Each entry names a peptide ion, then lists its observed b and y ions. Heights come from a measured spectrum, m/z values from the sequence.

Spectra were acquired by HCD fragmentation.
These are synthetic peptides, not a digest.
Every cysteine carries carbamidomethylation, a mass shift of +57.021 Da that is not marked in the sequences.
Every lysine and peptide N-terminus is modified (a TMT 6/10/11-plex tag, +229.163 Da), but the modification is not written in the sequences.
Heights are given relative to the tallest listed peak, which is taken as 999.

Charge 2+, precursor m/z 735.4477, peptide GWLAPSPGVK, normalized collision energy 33
(657.392 : 999) b4
(376.276 : 979) y1
(586.355 : 779) b3
(629.418 : 759) y4
(473.271 : 719) b2
(813.503 : 689) y6
(287.192 : 390) b1
(884.540 : 200) y7
(716.450 : 130) y5
(841.477 : 100) b6
(532.366 : 50) y3
(997.624 : 50) y8
(1094.620 : 30) b9
(407.255 : 20) y6^2
(995.551 : 20) b8
(442.774 : 10) y7^2
(754.445 : 10) b5
(1183.704 : 10) y9

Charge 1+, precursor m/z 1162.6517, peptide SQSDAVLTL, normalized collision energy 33
(647.320 : 999) b4
(817.425 : 959) b6
(718.357 : 899) b5
(930.509 : 500) b7
(445.261 : 170) b2
(1031.557 : 150) b8
(317.202 : 110) b1
(532.293 : 110) b3
(233.150 : 10) y2

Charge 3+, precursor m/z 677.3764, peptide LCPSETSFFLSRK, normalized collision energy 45
(503.285 : 999) b2
(376.276 : 929) y1
(343.254 : 789) b1
(816.412 : 380) b5
(687.370 : 300) b4
(1004.492 : 260) b7
(1527.837 : 210) y11
(764.422 : 170) y11^2
(917.460 : 160) b6
(1214.709 : 160) y8
(1113.662 : 140) y7
(607.858 : 120) y8^2
(879.561 : 120) y5
(1151.560 : 120) b8
(619.409 : 110) y3
(1026.630 : 90) y6
(732.493 : 80) y4
(844.437 : 80) y12^2
(557.335 : 70) y7^2
(1430.784 : 70) y10
(1298.629 : 60) b9
(1343.752 : 60) y9
(532.377 : 50) y2
(715.896 : 50) y10^2
(310.208 : 40) y3^2
(672.380 : 40) y9^2
(1498.745 : 40) b11
(366.750 : 30) y4^2
(513.819 : 30) y6^2

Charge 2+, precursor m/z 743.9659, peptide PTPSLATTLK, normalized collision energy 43
(376.276 : 999) y1
(428.271 : 949) b2
(489.360 : 380) y2
(612.355 : 340) b4
(590.407 : 330) y3
(691.455 : 310) y4
(725.440 : 260) b5
(1059.661 : 260) y8
(762.492 : 250) y5
(796.477 : 220) b6
(897.524 : 110) b7
(327.223 : 80) b1
(875.576 : 80) y6
(998.572 : 80) b8
(962.608 : 50) y7
(1160.709 : 40) y9
(525.323 : 30) b3
(1111.656 : 30) b9

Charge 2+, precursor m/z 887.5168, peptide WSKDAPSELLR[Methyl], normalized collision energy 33
(799.467 : 999) y7
(975.566 : 779) b4
(189.135 : 490) y1
(793.453 : 300) b10^2
(736.911 : 270) b9^2
(680.369 : 220) b8^2
(415.303 : 200) y3
(679.896 : 150) y10^2
(416.250 : 140) b1
(1585.899 : 140) b10
(1358.784 : 130) y10
(728.430 : 100) y6
(1046.604 : 100) b5
(914.494 : 80) y8
(860.539 : 50) b3
(1271.752 : 50) y9
(1472.815 : 50) b9
(302.219 : 30) y2
(503.282 : 30) b2
(636.380 : 30) y9^2

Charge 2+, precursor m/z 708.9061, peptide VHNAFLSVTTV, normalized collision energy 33
(399.727 : 999) b5^2
(499.785 : 547) b7^2
(456.269 : 528) b6^2
(798.446 : 245) b5
(219.134 : 226) y2
(651.378 : 207) b4
(911.530 : 170) b6
(320.182 : 94) y3
(998.562 : 94) b7
(466.298 : 75) b2
(580.340 : 75) b3
(599.843 : 75) b9^2
(1097.630 : 57) b8
(329.239 : 38) b1
(549.319 : 38) b8^2
(650.367 : 19) b10^2
(1198.678 : 19) b9

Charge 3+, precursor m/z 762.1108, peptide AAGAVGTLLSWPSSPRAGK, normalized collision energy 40
(1028.605 : 999) y8
(500.303 : 859) b4
(757.441 : 699) b7
(301.207 : 639) b1
(599.371 : 500) b5
(870.525 : 420) b8
(429.266 : 370) b3
(656.393 : 370) b6
(1301.716 : 350) y10
(372.244 : 340) b2
(514.806 : 320) y8^2
(983.609 : 250) b9
(504.334 : 240) y3
(1070.641 : 210) b10
(1214.684 : 200) y9
(433.297 : 190) y2
(843.480 : 160) y14^2
(1414.800 : 160) y11
(607.846 : 140) y9^2
(376.276 : 130) y1
(379.248 : 110) y5^2
(651.362 : 110) y10^2
(1685.954 : 110) y14
(844.520 : 100) y6
(931.552 : 100) y7
(707.904 : 90) y11^2
(1527.885 : 80) y12
(764.446 : 70) y12^2
(893.015 : 70) y15^2
(957.044 : 70) y17^2
(992.562 : 70) y18^2
(1628.932 : 70) y13
(422.764 : 50) y6^2
(814.970 : 40) y13^2
(928.533 : 30) y16^2
(890.999 : 20) b16^2
(1256.720 : 20) b11
(1785.022 : 20) y15
(466.280 : 10) y7^2
(660.435 : 10) y4
(926.518 : 10) b17^2

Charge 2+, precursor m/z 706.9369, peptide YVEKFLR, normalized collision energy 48
(393.234 : 999) b1
(175.119 : 859) y1
(621.345 : 380) b3
(492.302 : 360) b2
(288.203 : 110) y2
(792.529 : 110) y4
(435.271 : 80) y3
(489.805 : 50) b4^2
(396.768 : 30) y4^2
(1020.640 : 30) y6
(563.339 : 20) b5^2
(978.602 : 20) b4